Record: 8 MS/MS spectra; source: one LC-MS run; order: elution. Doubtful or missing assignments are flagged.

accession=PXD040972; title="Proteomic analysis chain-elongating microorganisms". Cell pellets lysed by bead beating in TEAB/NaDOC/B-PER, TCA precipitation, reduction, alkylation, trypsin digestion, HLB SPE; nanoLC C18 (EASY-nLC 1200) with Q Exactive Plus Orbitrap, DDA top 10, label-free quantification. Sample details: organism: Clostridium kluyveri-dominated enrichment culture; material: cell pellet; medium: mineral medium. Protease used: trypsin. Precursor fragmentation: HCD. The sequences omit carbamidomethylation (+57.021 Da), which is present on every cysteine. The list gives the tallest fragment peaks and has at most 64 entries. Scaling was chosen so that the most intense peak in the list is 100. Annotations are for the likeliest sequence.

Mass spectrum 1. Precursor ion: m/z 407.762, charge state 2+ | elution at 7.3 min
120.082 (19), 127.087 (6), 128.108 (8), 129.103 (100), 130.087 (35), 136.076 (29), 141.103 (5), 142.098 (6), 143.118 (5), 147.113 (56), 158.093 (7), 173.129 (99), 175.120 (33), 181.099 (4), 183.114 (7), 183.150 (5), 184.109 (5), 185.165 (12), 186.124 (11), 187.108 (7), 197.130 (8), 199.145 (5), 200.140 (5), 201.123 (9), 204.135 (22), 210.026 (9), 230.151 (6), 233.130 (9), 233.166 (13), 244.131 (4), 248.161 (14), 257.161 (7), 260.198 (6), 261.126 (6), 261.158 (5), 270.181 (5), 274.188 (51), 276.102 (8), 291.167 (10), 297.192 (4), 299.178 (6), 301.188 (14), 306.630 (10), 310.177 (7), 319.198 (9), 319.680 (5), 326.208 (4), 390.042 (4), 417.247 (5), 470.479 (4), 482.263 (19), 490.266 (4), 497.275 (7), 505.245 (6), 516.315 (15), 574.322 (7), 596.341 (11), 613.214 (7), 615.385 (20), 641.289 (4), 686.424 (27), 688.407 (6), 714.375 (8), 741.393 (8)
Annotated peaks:
175.12,y(1) +R
417.25,y(3) +LE
516.32,y(4) +V
615.39,y(5) +V
686.42,y(6) +A
200.14,b(2) +KA
158.09,y(1)-NH3
183.11,b(2)-NH3
ID: KAVVLER - 0.90
Mods: none
Theoretical neutral mass: 813.5072 Da
Bonds covered: 5 of 6
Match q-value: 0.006

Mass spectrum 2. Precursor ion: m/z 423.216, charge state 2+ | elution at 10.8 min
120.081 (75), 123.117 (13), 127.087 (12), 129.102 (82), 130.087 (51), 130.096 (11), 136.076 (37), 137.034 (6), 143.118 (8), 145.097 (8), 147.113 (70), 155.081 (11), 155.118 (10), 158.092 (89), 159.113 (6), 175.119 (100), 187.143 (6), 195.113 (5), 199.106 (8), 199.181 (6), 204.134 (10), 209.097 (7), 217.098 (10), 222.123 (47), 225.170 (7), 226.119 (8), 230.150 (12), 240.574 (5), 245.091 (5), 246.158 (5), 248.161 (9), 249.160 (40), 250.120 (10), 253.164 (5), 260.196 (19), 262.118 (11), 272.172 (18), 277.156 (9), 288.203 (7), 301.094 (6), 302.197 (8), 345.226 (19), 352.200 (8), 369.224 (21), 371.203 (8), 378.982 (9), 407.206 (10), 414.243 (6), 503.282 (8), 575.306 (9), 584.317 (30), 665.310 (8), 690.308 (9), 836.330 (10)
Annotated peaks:
175.12,y(1) +R
272.17,y(2) +P
369.22,y(3) +P
584.32,y(5) +NT
262.12,b(2) +FN
158.09,y(1)-NH3
352.20,y(3)-NH3
245.09,b(2)-NH3
120.08,immonium F
ID: FNNTPPR - 0.45

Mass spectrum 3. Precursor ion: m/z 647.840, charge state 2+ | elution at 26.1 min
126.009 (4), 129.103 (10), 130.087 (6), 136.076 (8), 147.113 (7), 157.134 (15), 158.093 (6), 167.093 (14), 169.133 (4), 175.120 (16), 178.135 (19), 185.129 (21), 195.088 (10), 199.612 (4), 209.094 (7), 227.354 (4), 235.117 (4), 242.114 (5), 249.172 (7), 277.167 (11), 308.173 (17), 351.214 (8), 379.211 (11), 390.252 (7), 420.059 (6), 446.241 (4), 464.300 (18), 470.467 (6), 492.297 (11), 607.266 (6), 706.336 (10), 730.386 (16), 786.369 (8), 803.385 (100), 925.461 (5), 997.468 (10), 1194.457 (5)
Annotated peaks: -
ID: unassigned

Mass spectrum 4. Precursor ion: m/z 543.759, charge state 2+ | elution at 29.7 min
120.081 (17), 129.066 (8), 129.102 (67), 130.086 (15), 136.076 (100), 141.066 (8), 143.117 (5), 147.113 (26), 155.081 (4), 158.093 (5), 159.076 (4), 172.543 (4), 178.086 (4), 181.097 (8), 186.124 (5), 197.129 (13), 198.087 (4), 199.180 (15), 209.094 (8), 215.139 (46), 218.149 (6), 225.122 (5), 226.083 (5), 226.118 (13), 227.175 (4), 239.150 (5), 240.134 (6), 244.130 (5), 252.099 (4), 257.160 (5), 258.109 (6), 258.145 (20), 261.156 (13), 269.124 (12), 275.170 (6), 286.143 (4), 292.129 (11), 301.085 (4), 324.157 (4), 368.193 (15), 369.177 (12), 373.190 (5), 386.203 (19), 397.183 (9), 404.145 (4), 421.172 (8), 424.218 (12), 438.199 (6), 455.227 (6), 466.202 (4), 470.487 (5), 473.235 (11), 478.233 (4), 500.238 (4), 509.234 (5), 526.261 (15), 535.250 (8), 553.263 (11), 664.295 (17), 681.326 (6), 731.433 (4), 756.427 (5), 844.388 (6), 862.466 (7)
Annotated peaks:
147.11,y(1) +K
261.16,y(2) +N
424.22,y(3) +Y
553.26,y(4) +E
681.33,y(5) +Q
844.39,y(6) +Y
129.10,y(1)-H2O
130.09,y(1)-NH3
244.13,y(2)-NH3
664.30,y(5)-NH3
225.12,b(2)-H2O
215.14,a(2)
535.25,precursor-NH3(2+)
421.17,internal YQE
136.08,immonium Y
ID: ELYQEYNK - 0.98
Mods: none
Theoretical neutral mass: 1085.5029 Da
Bonds covered: 6 of 7
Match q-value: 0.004

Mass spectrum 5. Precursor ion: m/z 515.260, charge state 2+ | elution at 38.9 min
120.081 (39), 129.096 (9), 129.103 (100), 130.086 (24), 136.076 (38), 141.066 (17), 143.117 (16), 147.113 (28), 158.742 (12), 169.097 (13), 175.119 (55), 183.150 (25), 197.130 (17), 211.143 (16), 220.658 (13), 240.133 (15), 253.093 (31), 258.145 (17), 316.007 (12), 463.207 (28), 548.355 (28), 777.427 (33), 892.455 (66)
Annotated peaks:
175.12,y(1) +R
548.36,y(4) +FIL
777.43,y(7) +GGD
892.46,y(8) +D
253.09,b(2) +HD
120.08,immonium F
ID: HDGGDFILR - 0.85
Mods: none
Theoretical neutral mass: 1028.5039 Da
Bonds covered: 4 of 8
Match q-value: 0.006

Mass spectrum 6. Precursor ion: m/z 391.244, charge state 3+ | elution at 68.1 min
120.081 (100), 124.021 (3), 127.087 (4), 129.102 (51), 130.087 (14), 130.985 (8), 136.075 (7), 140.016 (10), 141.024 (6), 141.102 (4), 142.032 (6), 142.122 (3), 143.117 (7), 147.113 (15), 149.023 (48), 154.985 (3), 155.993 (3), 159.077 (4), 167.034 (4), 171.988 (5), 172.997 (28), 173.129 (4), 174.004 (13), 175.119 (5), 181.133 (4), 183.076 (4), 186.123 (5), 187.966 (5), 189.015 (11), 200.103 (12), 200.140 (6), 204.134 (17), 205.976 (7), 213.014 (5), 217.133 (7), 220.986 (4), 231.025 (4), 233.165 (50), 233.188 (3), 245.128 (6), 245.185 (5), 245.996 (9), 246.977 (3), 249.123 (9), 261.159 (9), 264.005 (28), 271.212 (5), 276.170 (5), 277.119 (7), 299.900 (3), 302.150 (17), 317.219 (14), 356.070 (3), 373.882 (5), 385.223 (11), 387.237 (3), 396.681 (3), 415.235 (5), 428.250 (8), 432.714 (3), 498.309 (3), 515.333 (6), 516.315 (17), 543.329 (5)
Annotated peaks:
147.11,y(1) +K
204.13,y(2) +G
317.22,y(3) +I
516.32,y(5) +AQ
543.33,b(5)
129.10,y(1)-H2O
130.09,y(1)-NH3
186.12,y(2)-H2O
515.33,a(5)
302.15,internal PFG
415.24,internal IPFG
120.08,immonium F
ID: KIPFGIAQIGK - 0.75

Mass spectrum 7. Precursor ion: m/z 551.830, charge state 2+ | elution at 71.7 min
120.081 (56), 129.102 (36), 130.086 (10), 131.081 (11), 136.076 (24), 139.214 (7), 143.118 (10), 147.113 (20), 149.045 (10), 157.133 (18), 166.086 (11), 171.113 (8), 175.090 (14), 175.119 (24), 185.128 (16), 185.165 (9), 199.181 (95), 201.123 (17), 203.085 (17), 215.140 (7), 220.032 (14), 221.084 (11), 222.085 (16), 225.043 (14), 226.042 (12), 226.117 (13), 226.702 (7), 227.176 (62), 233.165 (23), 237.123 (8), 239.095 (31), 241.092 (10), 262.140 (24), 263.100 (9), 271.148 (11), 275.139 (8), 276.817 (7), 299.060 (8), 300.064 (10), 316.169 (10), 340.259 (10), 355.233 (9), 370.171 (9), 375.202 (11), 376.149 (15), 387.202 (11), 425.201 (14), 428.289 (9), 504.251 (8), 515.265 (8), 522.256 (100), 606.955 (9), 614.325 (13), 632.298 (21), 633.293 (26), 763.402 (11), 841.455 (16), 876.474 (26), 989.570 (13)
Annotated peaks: -
ID: none found

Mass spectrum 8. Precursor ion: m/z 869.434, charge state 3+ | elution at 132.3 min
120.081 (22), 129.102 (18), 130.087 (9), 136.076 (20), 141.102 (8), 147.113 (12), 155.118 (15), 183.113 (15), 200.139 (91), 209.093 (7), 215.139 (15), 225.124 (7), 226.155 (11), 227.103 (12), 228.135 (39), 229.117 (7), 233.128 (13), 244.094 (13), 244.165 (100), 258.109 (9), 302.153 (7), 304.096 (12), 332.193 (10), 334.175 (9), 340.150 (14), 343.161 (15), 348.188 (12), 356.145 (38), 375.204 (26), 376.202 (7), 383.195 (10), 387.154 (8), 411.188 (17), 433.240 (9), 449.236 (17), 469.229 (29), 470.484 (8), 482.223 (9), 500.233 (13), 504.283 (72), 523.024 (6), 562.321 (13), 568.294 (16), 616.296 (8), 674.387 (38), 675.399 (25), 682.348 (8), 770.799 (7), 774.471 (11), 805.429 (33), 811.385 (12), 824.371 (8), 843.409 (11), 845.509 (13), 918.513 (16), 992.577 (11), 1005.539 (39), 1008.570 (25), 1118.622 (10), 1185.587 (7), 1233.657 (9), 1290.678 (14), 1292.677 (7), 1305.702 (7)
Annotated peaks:
147.11,y(1) +K
244.17,y(2) +P
504.28,y(4) +PY
674.39,y(6) +GL
805.43,y(7) +M
918.51,y(8) +I
1005.54,y(9) +S
1118.62,y(10) +L
1233.66,y(11) +D
1290.68,y(12) +G
228.14,b(2) +NI
375.20,b(3) +F
1185.59,b(10)
129.10,y(1)-H2O
130.09,y(1)-NH3
226.16,y(2)-H2O
200.14,a(2)
209.09,internal PE-H2O
227.10,internal PE
229.12,internal DL
244.09,internal NE
302.15,internal IMG
304.10,internal MGD
343.16,internal VNE
356.15,internal PEE
469.23,internal PEEI
120.08,immonium F
136.08,immonium Y
ID: NIFPEEIVNEMGDLSIMGLPYPK - 0.99
Mods: none
Theoretical neutral mass: 2605.2808 Da
Bonds covered: 13 of 22
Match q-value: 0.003